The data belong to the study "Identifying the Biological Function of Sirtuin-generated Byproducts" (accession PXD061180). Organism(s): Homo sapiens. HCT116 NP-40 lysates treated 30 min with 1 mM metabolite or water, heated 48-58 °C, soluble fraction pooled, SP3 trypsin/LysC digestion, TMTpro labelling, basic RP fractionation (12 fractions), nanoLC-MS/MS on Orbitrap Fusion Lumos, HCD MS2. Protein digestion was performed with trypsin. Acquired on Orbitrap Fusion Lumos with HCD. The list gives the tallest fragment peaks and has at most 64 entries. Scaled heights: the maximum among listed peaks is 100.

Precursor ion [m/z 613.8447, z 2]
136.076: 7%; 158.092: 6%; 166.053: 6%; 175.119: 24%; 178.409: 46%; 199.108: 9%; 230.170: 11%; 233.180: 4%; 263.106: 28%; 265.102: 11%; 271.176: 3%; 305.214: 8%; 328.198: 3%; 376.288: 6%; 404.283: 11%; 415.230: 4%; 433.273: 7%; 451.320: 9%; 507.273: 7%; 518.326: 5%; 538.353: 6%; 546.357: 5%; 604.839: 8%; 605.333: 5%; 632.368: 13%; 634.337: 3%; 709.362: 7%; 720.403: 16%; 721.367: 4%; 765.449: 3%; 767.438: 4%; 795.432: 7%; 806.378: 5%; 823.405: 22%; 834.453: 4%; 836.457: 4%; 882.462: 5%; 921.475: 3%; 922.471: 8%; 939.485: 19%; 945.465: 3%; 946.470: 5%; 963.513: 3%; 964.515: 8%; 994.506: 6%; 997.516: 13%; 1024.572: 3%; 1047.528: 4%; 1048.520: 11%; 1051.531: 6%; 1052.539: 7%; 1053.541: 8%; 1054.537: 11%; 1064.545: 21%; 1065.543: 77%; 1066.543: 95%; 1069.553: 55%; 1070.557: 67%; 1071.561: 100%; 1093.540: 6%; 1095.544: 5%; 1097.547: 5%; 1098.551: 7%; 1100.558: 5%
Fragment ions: y1 = 175.119; y7 = 709.362; y8 = 823.405; b1 = 404.283; b2 = 518.326; b4 = 632.368; b5 = 795.432; b6 = 882.462; b7 = 939.485; y1-NH3 = 158.092; y2-NH3 = 271.176; y3-NH3 = 328.198; y4-NH3 = 415.230; y8-NH3 = 806.378; b7-H2O = 921.475; a1 = 376.288; a5 = 767.438; precursor-H2O++ = 604.839; precursor-NH3++ = 605.333; Imm-Y = 136.076; intact tag = 305.214
Sequences that fit:
  [+304.2071]-VNGGYSGLR 99%
Chemical formula: C47[13C]7H88N14[15N]2O16
Calculated monoisotopic mass: 1225.6740 Da
Mass error: +0.7 ppm
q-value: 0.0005